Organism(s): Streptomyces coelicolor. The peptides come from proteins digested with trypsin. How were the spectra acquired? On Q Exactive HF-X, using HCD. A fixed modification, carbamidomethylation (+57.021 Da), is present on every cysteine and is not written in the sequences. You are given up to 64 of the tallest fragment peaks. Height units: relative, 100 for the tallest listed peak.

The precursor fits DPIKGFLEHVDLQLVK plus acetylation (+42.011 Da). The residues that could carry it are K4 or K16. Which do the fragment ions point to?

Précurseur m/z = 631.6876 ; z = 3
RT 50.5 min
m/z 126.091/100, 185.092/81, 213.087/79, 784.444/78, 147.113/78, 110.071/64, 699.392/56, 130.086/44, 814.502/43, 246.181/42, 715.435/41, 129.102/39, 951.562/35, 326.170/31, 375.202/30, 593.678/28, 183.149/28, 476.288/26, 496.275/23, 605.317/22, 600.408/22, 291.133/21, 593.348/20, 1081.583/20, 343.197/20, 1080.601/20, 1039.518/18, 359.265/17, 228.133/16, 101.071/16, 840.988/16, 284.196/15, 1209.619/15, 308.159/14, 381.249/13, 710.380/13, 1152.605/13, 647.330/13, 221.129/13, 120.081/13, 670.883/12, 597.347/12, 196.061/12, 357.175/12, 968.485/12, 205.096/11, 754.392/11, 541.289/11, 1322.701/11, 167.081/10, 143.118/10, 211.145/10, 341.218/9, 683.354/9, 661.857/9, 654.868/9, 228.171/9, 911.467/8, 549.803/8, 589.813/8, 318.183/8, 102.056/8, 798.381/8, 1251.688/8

Placement on K4 fits y1 at 147.113, y12^2 at 699.392 and y7 at 814.502; placement on K16 does not. The site is K4, that is, DPIK[+42.0106]GFLEHVDLQLVK.

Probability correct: 0.99
Ion assignments: imm(Q) 101.071, imm(E) 102.056, imm(H) 110.071, imm(F) 120.081, imm(K(ac)-NH3) 126.091, y1-H2O 129.102, y1-NH3 130.086, imm(K(ac)) 143.118, y1 147.113, internal-PI-CO 183.149, a2 185.092, internal-GF 205.096, internal-PI 211.145, b2 213.087, internal-K[+42.0106]G 228.133, y2-H2O 228.171, y2 246.181, internal-IK[+42.0106] 284.196, b3-H2O 308.159, internal-GFL 318.183, b3 326.170, internal-IK[+42.0106]G 341.218, internal-DLQ 357.175, y3 359.265, internal-K[+42.0106]GF 375.202, internal-PIK[+42.0106] 381.249, y8^2 476.288, b4 496.275, b10^2 589.813, y15^3 593.348, y15^3 13C 593.678, y10^2 597.347, y5 600.408, b11^2 647.330, y11^2 670.883, y12^2 699.392, y6 715.435, y13^2 784.444, y7 814.502, y14^2 840.988, y8 951.562, y9 1080.601